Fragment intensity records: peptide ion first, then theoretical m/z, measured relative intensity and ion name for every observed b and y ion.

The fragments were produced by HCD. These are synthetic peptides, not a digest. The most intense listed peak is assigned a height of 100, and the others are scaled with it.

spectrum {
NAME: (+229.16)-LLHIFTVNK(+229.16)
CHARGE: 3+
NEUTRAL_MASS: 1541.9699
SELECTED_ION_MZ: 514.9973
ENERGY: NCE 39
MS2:
- (950.587 | 2) [y6]
- (837.503 | 29) [y5]
- (706.481 | 10) [b4]
- (690.435 | 40) [y4]
- (593.397 | 100) [b3]
- (589.387 | 29) [y3]
- (490.319 | 53) [y2]
- (456.338 | 84) [b2]
- (427.279 | 4) [b5²⁺]
- (376.276 | 29) [y1]
- (353.744 | 18) [b4²⁺]
- (343.254 | 22) [b1]
- (297.202 | 85) [b3²⁺]
}

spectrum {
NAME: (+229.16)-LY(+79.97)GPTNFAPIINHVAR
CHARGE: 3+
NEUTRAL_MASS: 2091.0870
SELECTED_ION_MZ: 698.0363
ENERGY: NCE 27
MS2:
- (1173.554 | 22) [b8]
- (1137.653 | 3) [y10]
- (1102.517 | 6) [b7]
- (990.584 | 12) [y9]
- (955.449 | 32) [b6]
- (919.547 | 100) [y8]
- (841.406 | 8) [b5]
- (822.494 | 5) [y7]
- (709.410 | 11) [y6]
- (643.305 | 7) [b3]
- (626.352 | 1) [y11²⁺]
- (596.326 | 9) [y5]
- (586.284 | 2) [b2]
- (569.330 | 4) [y10²⁺]
- (495.796 | 16) [y9²⁺]
- (482.283 | 3) [y4]
- (460.277 | 77) [y8²⁺]
- (355.209 | 2) [y6²⁺]
- (343.254 | 1) [b1]
- (298.667 | 1) [y5²⁺]
- (246.156 | 2) [y2]
- (175.119 | 1) [y1]
}

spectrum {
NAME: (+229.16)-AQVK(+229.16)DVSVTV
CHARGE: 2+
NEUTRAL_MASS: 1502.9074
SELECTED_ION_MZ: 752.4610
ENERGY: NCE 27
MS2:
- (1203.715 | 2) [y9]
- (1075.656 | 1) [y8]
- (1000.619 | 1) [b5]
- (976.588 | 2) [y7]
- (693.922 | 65) [b9²⁺]
- (643.398 | 100) [b8²⁺]
- (593.863 | 42) [b7²⁺]
- (550.347 | 32) [b6²⁺]
- (528.334 | 4) [b3]
- (500.813 | 81) [b5²⁺]
- (429.266 | 5) [b2]
- (301.207 | 8) [b1]
- (219.134 | 6) [y2]
}

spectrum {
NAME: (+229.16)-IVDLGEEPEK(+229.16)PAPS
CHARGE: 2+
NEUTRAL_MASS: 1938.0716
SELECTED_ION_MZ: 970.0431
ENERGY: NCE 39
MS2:
- (1596.832 | 2) [y13]
- (1497.763 | 3) [y12]
- (1382.736 | 4) [y11]
- (1269.652 | 4) [y10]
- (1212.631 | 5) [y9]
- (1211.636 | 10) [b9]
- (1083.588 | 4) [y8]
- (1082.593 | 2) [b8]
- (985.540 | 29) [b7]
- (954.546 | 19) [y7]
- (868.995 | 8) [b12²⁺]
- (857.493 | 7) [y6]
- (856.498 | 23) [b6]
- (833.477 | 8) [b11²⁺]
- (784.950 | 29) [b10²⁺]
- (728.450 | 19) [y5]
- (727.455 | 14) [b5]
- (670.434 | 17) [b4]
- (557.350 | 100) [b3]
- (442.323 | 27) [b2]
- (371.193 | 4) [y4]
- (343.254 | 69) [b1]
- (274.140 | 2) [y3]
- (203.103 | 34) [y2]
}

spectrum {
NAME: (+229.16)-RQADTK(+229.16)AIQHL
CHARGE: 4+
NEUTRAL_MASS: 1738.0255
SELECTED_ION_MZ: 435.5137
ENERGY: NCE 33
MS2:
- (735.943 | 7) [b9²⁺]
- (700.394 | 1) [b4]
- (671.914 | 10) [b8²⁺]
- (615.372 | 10) [b7²⁺]
- (579.853 | 2) [b6²⁺]
- (536.651 | 5) [b10³⁺]
- (520.327 | 2) [y7²⁺]
- (490.965 | 100) [b9³⁺]
- (448.278 | 48) [b8³⁺]
- (410.584 | 38) [b7³⁺]
- (386.905 | 7) [b6³⁺]
- (386.271 | 2) [b1]
- (350.701 | 15) [b4²⁺]
- (269.161 | 15) [y2]
- (257.669 | 1) [b2²⁺]
- (193.639 | 2) [b1²⁺]
- (132.102 | 4) [y1]
}